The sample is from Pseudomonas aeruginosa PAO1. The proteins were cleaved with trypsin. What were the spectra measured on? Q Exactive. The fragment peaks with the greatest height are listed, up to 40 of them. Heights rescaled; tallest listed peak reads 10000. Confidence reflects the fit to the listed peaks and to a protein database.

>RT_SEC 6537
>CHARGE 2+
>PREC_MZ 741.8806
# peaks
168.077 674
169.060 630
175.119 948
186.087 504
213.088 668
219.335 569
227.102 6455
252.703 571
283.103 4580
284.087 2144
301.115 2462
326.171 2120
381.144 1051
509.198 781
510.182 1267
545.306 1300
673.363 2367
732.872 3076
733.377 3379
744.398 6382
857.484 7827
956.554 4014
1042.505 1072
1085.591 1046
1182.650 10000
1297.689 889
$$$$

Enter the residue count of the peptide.
The peptide is 13 residues long.

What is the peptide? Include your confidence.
{"QGDPEVLAQLQER": "secure"}

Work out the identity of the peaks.
y10	1182.650
y7	857.484
int(PE)	227.102
y6	744.398
b3-H2O	283.103
y8	956.554
precursor-NH3++	733.377
precursor-H2O++	732.872
b3	301.115
y5	673.363
b3-NH3	284.087
int(PEV)	326.171
y4	545.306
b5-NH3	510.182
b4-NH3	381.144
y9	1085.591
y1	175.119
y11	1297.689
b5-H2O	509.198
b2-H2O	168.077
int(DP)	213.088
b2-NH3	169.060
b2	186.087

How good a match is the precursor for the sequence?
The m/z calculates to 741.8810, so the error is -0.5 ppm.

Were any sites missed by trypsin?
The peptide contains none.

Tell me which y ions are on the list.
y1, y4, y5, y6, y7, y8, y9, y10 and y11.

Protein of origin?
Probable HIT family protein (PA3295, Q9HYU8), residues 126 to 138.